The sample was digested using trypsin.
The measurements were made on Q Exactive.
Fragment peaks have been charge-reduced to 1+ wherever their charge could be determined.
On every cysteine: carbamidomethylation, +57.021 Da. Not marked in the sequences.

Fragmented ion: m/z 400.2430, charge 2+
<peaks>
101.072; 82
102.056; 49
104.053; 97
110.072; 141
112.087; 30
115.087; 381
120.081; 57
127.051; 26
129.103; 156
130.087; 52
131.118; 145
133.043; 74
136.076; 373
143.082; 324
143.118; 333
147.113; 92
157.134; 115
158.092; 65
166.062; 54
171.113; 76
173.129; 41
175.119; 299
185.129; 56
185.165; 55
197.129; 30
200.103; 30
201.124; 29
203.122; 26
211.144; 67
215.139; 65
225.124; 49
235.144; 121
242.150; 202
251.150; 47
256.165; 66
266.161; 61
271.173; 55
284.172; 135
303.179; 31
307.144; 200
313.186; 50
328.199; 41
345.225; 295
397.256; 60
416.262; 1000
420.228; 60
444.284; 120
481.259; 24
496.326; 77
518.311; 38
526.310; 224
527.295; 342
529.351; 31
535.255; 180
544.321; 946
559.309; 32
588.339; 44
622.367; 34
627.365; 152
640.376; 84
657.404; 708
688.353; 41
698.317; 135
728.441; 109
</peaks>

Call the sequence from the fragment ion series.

The neutral mass calculated from the precursor m/z 400.2430 and charge 2+ is 798.471 Da.

y ladder, read from the C-terminal end, beginning with water plus a proton (19.018):
y1 175.119: +156.101 = R
y3 345.225: +170.106 = a gap that may be A + V, or G + L/I (this step gives no order)
y4 416.262: +71.037 = A
y5 544.321: +128.059 = Q
y6 657.404: +113.083 = L/I
y7 728.441: +71.037 = A
The last y ion falls 71.04 short of MH+, which corresponds to A

b series (read from the N-terminus; start 1.007, a proton):
b2 143.082: +142.075 = tentatively A + A
b3 256.165: +113.083 = L/I

Reading, N- to C-terminus: AALQA(170.106 Da)R (unresolved stretches are given as masses). L stands for leucine or isoleucine, which have the same mass.

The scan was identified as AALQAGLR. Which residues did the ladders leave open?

GL accounts for the 170.106 gap (calc. 170.106).
Total: 798.471 Da calculated, 798.471 Da from the precursor.

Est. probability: 0.99
Matched peaks:
ion	m/z
y1	175.119
y3	345.225
y4	416.262
y5	544.321
y6	657.404
y7	728.441
b2	143.082
b3	256.165
y1-NH3	158.092
y3-NH3	328.199
y5-NH3	527.295
y6-NH3	640.376
a2	115.087
internal GL-CO	143.118
internal AL-CO	157.134
internal GL	171.113
internal AL	185.129
internal QA	200.103
internal LQ	242.150
internal ALQ	313.186
immonium Q	101.072
immonium R-NH3	112.087